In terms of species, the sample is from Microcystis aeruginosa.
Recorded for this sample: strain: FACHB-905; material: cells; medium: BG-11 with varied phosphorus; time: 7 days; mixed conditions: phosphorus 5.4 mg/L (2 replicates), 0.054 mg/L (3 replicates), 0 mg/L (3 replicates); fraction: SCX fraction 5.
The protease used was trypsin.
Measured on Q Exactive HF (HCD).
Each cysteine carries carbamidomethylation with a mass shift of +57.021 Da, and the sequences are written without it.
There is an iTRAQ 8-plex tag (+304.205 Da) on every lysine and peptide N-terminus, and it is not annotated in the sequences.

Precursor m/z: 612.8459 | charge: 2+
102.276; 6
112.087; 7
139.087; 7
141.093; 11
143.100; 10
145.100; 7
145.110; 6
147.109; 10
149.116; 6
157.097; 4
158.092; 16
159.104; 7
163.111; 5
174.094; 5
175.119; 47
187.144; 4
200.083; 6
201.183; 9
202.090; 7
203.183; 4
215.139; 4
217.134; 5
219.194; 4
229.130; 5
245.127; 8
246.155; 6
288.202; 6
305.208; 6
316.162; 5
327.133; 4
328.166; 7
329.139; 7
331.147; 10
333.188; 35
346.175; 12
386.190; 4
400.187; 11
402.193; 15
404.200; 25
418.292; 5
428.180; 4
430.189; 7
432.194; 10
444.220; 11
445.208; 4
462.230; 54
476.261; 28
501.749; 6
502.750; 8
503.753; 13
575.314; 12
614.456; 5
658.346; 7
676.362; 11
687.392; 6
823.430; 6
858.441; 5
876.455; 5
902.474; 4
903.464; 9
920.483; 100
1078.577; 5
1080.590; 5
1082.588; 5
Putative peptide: PFTIESAR
Confidence: 0.99
Monoisotopic mass: 1223.6817 Da
Precursor error: -3.6 ppm
Share of listed intensity explained: 32%
Bonds covered: 7 of 7
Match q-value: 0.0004
Species: Microcystis aeruginosa
Observed mass: 1223.677 Da
Order not shown by the fragments: none
Explained peaks: 175.119 [y1+], 246.155 [y2+], 333.188 [y3+], 462.230 [y4+], 575.314 [y5+], 676.362 [y6+], 823.430 [y7+], 158.092 [y1-NH3+], 229.130 [y2-NH3+], 316.162 [y3-NH3+], 444.220 [y4-H2O+], 445.208 [y4-NH3+], 658.346 [y6-H2O+], 112.087 [immonium R-NH3]